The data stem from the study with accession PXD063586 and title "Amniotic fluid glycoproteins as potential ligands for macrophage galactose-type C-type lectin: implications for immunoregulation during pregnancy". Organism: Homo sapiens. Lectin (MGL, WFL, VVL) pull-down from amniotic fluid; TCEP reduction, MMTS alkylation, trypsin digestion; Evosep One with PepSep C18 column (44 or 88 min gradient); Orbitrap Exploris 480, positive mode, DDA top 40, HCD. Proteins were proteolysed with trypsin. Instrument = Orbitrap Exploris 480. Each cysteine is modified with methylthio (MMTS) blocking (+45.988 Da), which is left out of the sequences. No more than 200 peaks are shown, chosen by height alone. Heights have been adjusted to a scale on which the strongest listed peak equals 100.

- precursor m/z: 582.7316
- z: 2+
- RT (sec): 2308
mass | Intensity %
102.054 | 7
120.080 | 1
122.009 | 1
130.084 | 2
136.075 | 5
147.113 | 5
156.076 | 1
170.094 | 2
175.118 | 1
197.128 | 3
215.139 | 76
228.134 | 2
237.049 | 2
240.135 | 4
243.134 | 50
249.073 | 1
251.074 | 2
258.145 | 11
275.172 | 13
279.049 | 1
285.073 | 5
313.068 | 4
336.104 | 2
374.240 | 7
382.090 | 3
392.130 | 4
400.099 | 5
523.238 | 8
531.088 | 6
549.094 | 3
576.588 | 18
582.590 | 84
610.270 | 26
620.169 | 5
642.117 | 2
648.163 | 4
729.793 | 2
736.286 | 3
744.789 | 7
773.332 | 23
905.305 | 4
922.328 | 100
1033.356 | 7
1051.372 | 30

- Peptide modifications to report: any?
  No modifications to list.

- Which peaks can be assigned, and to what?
  y1 147.11
y2 275.17
y3 374.24
y4 523.24
y5 610.27
y6 773.33
y7 922.33
y8 1051.37
b2 243.13
b3 392.13
y2-NH3 258.15
y7-NH3 905.31
y8-H2O 1033.36
a2 215.14
internal VQ 228.13
internal CV 249.07
internal EC 279.05
internal CY-CO 285.07
internal CY 313.07
internal SCV 336.10
internal CYS-H2O 382.09
internal CYS 400.10
internal CYSC 549.09
immonium E 102.05
immonium Y 136.08

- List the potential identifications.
    LECYSCVQK (99%)

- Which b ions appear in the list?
  b2 and b3.

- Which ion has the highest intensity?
  mz=922.328; ion=y7; description=the last 7 residues (CYSCVQK), charge 1+